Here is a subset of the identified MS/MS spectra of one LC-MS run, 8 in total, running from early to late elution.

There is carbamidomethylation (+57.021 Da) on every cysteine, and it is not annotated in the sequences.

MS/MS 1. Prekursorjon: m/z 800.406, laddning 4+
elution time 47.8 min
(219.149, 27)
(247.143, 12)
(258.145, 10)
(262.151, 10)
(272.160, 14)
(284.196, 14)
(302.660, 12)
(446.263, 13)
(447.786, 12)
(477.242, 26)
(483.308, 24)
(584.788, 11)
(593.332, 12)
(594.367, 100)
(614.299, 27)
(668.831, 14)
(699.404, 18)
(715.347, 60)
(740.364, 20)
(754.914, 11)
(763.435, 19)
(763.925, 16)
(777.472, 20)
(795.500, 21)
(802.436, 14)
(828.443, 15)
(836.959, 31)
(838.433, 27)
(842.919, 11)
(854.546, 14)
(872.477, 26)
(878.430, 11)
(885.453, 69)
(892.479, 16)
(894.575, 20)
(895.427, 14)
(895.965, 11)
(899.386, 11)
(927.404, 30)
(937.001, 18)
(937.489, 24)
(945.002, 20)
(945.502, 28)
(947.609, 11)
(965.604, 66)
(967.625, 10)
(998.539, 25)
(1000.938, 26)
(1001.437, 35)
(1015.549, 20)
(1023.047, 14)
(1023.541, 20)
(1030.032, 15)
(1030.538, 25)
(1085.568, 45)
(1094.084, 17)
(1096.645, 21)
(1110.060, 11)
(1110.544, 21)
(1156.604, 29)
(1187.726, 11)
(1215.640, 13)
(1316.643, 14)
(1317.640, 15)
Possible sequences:
1. ETLKLPLVAMVFGSDDYCASLGITHSQSR selected as M+3 - 99%
Mods: only the fixed ones; Bond coverage: 17 of 28; Measured neutral mass: 3197.595 Da (M+3 peak)
Fragment ions:
* 262.151 = y2
* 477.242 = y4
* 614.299 = y5
* 715.347 = y6
* 828.443 = y7
* 885.453 = y8
* 998.539 = y9
* 1085.568 = y10
* 1156.604 = y11
* 1316.643 = y12
* 740.364 = y13^2+
* 927.404 = y17^2+
* 1000.938 = y18^2+
* 795.500 = b7
* 894.575 = b8
* 447.786 = b8^2+
* 965.604 = b9
* 483.308 = b9^2+
* 1096.645 = b10
* 947.609 = b9-18
* 219.149 = VF-28 internal
* 247.143 = VF internal
* 258.145 = SLG internal
* 272.160 = ASL internal
* 284.196 = LVA internal
* 1001.437 = y18^2+ 13C
* 1317.640 = y12 13C

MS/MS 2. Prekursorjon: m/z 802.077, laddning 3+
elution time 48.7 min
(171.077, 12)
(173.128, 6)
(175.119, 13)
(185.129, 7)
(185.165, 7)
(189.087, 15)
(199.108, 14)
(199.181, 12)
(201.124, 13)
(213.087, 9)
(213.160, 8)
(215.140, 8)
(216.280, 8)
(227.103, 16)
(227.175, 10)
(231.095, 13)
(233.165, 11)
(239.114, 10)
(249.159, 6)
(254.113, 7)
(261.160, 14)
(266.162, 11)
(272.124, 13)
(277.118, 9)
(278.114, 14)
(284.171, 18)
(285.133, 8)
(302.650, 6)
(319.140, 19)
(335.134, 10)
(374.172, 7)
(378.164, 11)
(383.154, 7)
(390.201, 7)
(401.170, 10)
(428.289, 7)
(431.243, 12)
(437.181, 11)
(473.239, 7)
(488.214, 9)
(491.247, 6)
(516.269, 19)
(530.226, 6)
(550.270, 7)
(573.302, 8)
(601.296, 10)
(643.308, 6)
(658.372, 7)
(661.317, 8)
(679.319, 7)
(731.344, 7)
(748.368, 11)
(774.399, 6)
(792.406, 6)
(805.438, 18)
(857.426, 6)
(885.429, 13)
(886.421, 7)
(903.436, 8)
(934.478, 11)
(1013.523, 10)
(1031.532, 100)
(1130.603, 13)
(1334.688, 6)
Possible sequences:
1. TSTEFLLYNGFVPEFNLFHK selected as M+1 - 95%
Mods: none; Bond coverage: 10 of 19; Measured neutral mass: 2403.209 Da (M+1 peak)
Fragment ions:
* 284.171 = y2
* 431.243 = y3
* 658.372 = y5
* 805.438 = y6
* 934.478 = y7
* 1031.532 = y8
* 516.269 = y8^2+
* 1130.603 = y9
* 1334.688 = y11
* 189.087 = b2
* 792.406 = b7
* 266.162 = y2-18
* 1013.523 = y8-18
* 171.077 = b2-18
* 272.124 = b3-18
* 401.170 = b4-18
* 661.317 = b6-18
* 774.399 = b7-18
* 199.108 = PE-28 internal
* 199.181 = LL-28 internal
* 213.087 = TE-18 internal
* 227.103 = PE internal
* 227.175 = LL internal
* 231.095 = TE internal
* 233.165 = FL-28 internal
* 261.160 = FL internal
* 277.118 = EF internal
* 278.114 = YN internal
* 285.133 = FH internal
* 319.140 = NGF internal
* 335.134 = YNG internal
* 374.172 = PEF internal
* 378.164 = TEF internal
* 390.201 = EFL internal
* 473.239 = FVPE internal
* 488.214 = PEFN internal
* 491.247 = TEFL internal
* 601.296 = PEFNL internal
* 748.368 = PEFNLF internal

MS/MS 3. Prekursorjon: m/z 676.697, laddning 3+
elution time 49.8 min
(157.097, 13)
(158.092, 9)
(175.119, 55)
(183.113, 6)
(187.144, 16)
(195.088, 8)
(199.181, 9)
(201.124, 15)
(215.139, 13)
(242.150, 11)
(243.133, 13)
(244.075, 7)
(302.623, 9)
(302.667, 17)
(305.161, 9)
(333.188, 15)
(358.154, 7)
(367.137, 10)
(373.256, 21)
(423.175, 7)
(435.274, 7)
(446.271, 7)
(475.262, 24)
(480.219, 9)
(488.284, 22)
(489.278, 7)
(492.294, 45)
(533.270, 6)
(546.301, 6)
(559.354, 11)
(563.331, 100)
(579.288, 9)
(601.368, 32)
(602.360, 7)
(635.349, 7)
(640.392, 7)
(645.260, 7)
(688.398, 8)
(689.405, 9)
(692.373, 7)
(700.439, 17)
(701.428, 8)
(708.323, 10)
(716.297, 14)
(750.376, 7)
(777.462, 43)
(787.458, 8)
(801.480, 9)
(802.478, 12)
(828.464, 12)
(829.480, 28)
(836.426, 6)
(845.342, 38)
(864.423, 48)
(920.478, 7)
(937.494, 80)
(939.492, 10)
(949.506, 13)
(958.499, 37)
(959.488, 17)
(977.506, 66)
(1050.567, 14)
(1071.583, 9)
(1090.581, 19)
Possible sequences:
1. GVEIVHDNIICTIAGLFR selected as M+1 - 99%
Mods: only the fixed ones; Bond coverage: 11 of 17; Measured neutral mass: 2027.069 Da (M+1 peak)
Fragment ions:
* 175.119 = y1
* 435.274 = y3
* 492.294 = y4
* 563.331 = y5
* 777.462 = y7
* 937.494 = y8
* 1050.567 = y9
* 157.097 = b2
* 635.349 = b6
* 750.376 = b7
* 864.423 = b8
* 977.506 = b9
* 1090.581 = b10
* 158.092 = y1-17
* 305.161 = y2-17
* 475.262 = y4-17
* 546.301 = y5-17
* 959.488 = b9-18
* 836.426 = a8
* 949.506 = a9
* 187.144 = TI-28 internal
* 215.139 = TI internal
* 242.150 = IAG internal
* 243.133 = EI internal
* 367.137 = HDN internal
* 480.219 = HDNI internal

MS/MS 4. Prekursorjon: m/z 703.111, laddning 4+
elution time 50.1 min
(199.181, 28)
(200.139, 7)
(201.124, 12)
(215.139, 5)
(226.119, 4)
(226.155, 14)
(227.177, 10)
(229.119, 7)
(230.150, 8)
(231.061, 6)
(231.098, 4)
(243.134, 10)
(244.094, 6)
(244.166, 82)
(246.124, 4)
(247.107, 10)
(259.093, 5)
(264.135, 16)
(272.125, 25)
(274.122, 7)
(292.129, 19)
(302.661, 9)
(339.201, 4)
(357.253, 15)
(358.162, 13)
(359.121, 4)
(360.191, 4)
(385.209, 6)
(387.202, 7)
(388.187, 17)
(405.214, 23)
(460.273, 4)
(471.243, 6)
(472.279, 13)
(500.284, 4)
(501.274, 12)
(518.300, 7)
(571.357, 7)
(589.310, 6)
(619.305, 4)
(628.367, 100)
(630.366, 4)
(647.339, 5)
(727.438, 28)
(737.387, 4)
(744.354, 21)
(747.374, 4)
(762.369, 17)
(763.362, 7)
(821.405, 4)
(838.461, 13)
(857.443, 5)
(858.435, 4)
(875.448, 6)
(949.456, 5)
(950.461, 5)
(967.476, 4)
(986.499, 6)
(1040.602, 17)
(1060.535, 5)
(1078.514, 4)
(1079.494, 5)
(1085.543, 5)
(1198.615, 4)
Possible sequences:
1. QYLLEDIEETTKFLDDQVGVDLPK selected as M+1 - 99%
Mods: none; Bond coverage: 15 of 23; Measured neutral mass: 2808.415 Da (M+1 peak)
Fragment ions:
* 244.166 = y2
* 357.253 = y3
* 472.279 = y4
* 628.367 = y6
* 727.438 = y7
* 1085.543 = y10
* 1198.615 = y11
* 737.387 = y13^2+
* 838.461 = y15^2+
* 967.476 = y17^2+
* 292.129 = b2
* 405.214 = b3
* 518.300 = b4
* 647.339 = b5
* 762.369 = b6
* 875.448 = b7
* 226.155 = y2-18
* 274.122 = b2-18
* 387.202 = b3-18
* 388.187 = b3-17
* 500.284 = b4-18
* 501.274 = b4-17
* 744.354 = b6-18
* 857.443 = b7-18
* 858.435 = b7-17
* 986.499 = b8-18
* 264.135 = a2
* 199.181 = LL-28 internal
* 201.124 = DI-28 internal
* 215.139 = LE-28 internal
* 227.177 = LL internal
* 229.119 = DI internal
* 230.150 = TK internal
* 231.061 = DD internal
* 231.098 = ET internal
* 243.134 = LE internal
* 244.094 = DQ internal
* 259.093 = EE internal
* 272.125 = GVD internal
* 358.162 = LED internal
* 359.121 = DDQ internal
* 385.209 = GVDL internal
* 471.243 = LLED internal

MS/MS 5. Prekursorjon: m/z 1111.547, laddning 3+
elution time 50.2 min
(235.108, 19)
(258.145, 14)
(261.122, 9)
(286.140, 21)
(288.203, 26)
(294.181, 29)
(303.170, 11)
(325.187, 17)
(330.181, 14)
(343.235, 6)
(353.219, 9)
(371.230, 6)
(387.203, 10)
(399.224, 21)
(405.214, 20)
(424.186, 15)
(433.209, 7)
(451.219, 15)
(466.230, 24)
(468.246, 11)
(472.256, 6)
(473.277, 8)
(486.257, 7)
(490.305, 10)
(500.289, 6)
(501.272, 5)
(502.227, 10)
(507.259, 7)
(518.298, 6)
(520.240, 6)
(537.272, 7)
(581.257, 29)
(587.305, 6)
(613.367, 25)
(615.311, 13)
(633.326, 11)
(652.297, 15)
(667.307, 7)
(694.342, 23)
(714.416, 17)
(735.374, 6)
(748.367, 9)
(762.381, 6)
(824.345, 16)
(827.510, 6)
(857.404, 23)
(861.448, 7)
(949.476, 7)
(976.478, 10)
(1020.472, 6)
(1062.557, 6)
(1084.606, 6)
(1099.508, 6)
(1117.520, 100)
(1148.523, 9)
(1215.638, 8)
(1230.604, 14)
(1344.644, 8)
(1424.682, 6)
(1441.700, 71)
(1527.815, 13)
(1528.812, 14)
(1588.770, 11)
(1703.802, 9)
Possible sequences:
1. RLTNFTTDLCDSEIYATLMEQITPLDLR selected as M+3 - 85%
2. something else - 15%
Mods: only the fixed ones; Bond coverage: 7 of 27; Measured neutral mass: 3331.619 Da (M+3 peak)
Fragment ions:
* 288.203 = y2
* 613.367 = y5
* 714.416 = y6
* 1084.606 = y9
* 1215.638 = y10
* 949.476 = b8
* 1062.557 = b9

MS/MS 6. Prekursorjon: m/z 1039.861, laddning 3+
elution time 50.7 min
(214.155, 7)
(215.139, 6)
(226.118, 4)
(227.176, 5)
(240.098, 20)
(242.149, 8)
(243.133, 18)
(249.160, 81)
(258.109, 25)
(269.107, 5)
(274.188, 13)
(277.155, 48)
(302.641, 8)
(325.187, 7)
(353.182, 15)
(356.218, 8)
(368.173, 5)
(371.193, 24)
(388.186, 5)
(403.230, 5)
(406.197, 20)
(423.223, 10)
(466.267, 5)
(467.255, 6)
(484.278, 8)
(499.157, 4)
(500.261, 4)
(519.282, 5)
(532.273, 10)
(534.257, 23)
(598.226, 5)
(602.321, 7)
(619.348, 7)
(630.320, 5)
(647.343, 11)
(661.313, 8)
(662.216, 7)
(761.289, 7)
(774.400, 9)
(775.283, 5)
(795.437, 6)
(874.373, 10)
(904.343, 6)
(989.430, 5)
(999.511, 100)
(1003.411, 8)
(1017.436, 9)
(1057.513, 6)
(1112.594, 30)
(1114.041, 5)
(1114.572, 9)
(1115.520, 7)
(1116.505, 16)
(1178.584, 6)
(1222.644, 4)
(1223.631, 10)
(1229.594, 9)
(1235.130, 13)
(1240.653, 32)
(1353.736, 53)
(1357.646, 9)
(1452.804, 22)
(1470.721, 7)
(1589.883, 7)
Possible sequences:
1. YLEQILELYDDMHVIQLPQLEEEVR selected as M+2 - 99%
Mods: none; Bond coverage: 17 of 24; Measured neutral mass: 3116.561 Da (M+2 peak)
Fragment ions:
* 274.188 = y2
* 403.230 = y3
* 532.273 = y4
* 661.313 = y5
* 774.400 = y6
* 999.511 = y8
* 500.261 = y8^2+
* 1112.594 = y9
* 1240.653 = y10
* 1353.736 = y11
* 1452.804 = y12
* 795.437 = y13^2+
* 1057.513 = y17^2+
* 1178.584 = y19^2+
* 1235.130 = y20^2+
* 277.155 = b2
* 406.197 = b3
* 534.257 = b4
* 647.343 = b5
* 1222.644 = y10-18
* 1223.631 = y10-17
* 388.186 = b3-18
* 630.320 = b5-17
* 249.160 = a2
* 619.348 = a5
* 214.155 = QI-28 internal
* 215.139 = LE-28 internal
* 226.118 = PQ internal
* 227.176 = IL internal
* 240.098 = EQ-18 internal
* 242.149 = QI internal
* 243.133 = LE internal
* 258.109 = EQ internal
* 269.107 = MH internal
* 353.182 = LEQ-18 internal
* 356.218 = ILE internal
* 368.173 = MHV internal
* 371.193 = LEQ internal
* 484.278 = LEQI internal
* 519.282 = LELY internal

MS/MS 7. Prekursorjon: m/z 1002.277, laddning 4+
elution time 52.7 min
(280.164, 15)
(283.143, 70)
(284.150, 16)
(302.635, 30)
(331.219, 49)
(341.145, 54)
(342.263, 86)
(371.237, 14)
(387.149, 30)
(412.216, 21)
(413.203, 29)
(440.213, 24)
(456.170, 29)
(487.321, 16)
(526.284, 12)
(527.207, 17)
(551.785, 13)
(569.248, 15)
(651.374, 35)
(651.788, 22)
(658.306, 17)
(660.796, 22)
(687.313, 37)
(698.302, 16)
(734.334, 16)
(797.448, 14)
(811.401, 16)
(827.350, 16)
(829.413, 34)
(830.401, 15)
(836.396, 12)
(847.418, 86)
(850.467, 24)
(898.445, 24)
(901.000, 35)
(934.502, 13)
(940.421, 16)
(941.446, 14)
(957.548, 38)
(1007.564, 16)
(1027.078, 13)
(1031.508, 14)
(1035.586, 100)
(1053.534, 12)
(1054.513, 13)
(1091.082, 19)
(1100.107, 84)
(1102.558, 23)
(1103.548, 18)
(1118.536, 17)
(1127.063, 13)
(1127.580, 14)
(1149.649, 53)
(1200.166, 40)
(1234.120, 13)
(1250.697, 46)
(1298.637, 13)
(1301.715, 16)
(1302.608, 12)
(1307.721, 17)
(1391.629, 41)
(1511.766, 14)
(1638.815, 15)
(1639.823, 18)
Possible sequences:
1. IPSLDSSFPSSDSALTTVEGVITGIIDKLEFLQPDRR selected as M+2 - 85%
2. something else - 15%
Mods: none; Bond coverage: 15 of 36; Measured neutral mass: 4005.079 Da (M+2 peak)
Fragment ions:
* 331.219 = y2
* 1301.715 = y10
* 651.374 = y10^2+
* 850.467 = y14^2+
* 901.000 = y15^2+
* 957.548 = y16^2+
* 1035.586 = y18^2+
* 1100.107 = y19^2+
* 1149.649 = y20^2+
* 1200.166 = y21^2+
* 1250.697 = y22^2+
* 526.284 = b5
* 847.418 = b8
* 1031.508 = b10
* 1118.536 = b11
* 1391.629 = b14
* 1027.078 = y18-17^2+
* 280.164 = b3-18
* 829.413 = b8-18
* 341.145 = QPD internal
* 387.149 = PSSD internal
* 413.203 = PSLD internal

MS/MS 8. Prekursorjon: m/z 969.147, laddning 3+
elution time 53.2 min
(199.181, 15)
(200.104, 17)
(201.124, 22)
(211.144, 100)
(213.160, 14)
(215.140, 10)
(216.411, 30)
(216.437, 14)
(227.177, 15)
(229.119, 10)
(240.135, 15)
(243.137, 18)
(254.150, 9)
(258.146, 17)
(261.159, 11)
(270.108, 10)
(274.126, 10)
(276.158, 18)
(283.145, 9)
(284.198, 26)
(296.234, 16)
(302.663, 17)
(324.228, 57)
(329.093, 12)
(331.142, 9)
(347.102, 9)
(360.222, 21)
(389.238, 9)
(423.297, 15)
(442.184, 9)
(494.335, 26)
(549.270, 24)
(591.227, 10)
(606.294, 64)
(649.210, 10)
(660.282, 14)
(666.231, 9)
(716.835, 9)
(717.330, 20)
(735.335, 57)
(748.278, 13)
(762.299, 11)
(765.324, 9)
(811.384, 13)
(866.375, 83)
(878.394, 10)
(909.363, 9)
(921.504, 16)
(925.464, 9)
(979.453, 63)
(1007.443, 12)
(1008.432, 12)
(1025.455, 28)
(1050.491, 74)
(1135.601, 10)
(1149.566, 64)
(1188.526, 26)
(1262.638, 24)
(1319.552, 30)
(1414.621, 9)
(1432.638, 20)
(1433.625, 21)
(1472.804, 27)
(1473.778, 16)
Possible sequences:
1. VTGDDNYLFYMLPLIVAIMEGCLEK selected as M+1 - 99%
Mods: only the fixed ones; Bond coverage: 17 of 24; Measured neutral mass: 2904.419 Da (M+1 peak)
Fragment ions:
* 276.158 = y2
* 389.238 = y3
* 549.270 = y4
* 606.294 = y5
* 735.335 = y6
* 866.375 = y7
* 979.453 = y8
* 1050.491 = y9
* 1149.566 = y10
* 1262.638 = y11
* 1472.804 = y13
* 201.124 = b2
* 258.146 = b3
* 878.394 = b8
* 1025.455 = b9
* 1188.526 = b10
* 1319.552 = b11
* 1432.638 = b12
* 717.330 = y6-18
* 240.135 = b3-18
* 748.278 = b7-17
* 1007.443 = b9-18
* 1008.432 = b9-17
* 1414.621 = b12-18
* 199.181 = LI-28 internal
* 211.144 = LP internal
* 213.160 = IV internal
* 227.177 = LI internal
* 261.159 = LF internal
* 284.198 = IVA internal
* 324.228 = LPL internal
* 329.093 = EGC-18 internal
* 331.142 = GCL internal
* 347.102 = EGC internal
* 423.297 = PLIV internal
* 494.335 = PLIVA internal

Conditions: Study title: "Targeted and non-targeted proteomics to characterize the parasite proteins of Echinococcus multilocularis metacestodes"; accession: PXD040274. The origin of the sample is Echinococcus multilocularis. The study characterises the proteome of in vitro grown Echinococcus multilocularis metacestodes, comparing vesicle tissue, vesicle fluid and conditioned culture medium, plus vesicle fluid from infected mice, and uses targeted proteomics to follow uptake of HA-tagged antigen B subunits. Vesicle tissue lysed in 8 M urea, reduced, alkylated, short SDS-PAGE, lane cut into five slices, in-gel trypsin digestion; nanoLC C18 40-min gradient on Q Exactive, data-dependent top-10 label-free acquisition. Sample conditions: material: metacestode vesicle tissue; method: nanoLC C18, Q Exactive, data-dependent label-free. For digestion, trypsin was used. Precursors were fragmented using HCD.